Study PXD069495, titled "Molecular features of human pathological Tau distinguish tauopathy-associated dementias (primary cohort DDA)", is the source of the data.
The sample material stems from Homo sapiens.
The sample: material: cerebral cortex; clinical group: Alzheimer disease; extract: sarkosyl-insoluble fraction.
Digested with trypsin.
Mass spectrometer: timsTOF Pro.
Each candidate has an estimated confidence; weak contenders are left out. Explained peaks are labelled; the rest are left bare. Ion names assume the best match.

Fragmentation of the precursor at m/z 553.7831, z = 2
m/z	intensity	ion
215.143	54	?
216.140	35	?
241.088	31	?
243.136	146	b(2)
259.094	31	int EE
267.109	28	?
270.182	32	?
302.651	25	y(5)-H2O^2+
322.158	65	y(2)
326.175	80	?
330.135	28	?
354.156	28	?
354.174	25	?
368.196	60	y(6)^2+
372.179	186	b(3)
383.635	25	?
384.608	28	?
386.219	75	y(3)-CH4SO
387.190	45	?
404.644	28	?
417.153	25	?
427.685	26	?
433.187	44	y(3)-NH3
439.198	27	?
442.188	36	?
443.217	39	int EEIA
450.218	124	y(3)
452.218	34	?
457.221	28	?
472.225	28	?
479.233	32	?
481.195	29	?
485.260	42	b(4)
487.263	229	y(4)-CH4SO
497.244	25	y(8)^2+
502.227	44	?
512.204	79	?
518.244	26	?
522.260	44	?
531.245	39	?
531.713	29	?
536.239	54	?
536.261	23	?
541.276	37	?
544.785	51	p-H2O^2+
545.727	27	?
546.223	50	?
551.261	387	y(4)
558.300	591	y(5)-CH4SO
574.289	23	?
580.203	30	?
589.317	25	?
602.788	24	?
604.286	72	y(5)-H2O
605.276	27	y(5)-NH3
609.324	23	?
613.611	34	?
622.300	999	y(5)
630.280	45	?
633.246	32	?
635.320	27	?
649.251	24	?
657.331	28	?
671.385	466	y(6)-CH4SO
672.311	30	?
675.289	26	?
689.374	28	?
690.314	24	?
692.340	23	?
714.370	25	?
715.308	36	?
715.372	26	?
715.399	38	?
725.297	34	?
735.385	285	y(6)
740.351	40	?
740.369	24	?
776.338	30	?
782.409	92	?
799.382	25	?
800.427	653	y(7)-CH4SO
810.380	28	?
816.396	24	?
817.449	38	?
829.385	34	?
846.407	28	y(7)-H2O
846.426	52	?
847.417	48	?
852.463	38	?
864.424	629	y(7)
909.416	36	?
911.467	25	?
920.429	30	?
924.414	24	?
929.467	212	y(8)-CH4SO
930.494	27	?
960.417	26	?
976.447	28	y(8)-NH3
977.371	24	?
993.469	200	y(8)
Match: LEEIATQM[Oxidation]R
Confidence: 0.99
Mods: oxidation on M8; Error: +7.1 ppm; Bonds covered: 7 of 8; Source protein: ATP-dependent 6-phosphofructokinase, platelet type (PFKP, Q01813); Location: 488-496; Organism: Homo sapiens; Termini: one end was not made by the enzyme; Order not shown by the fragments: M8-R9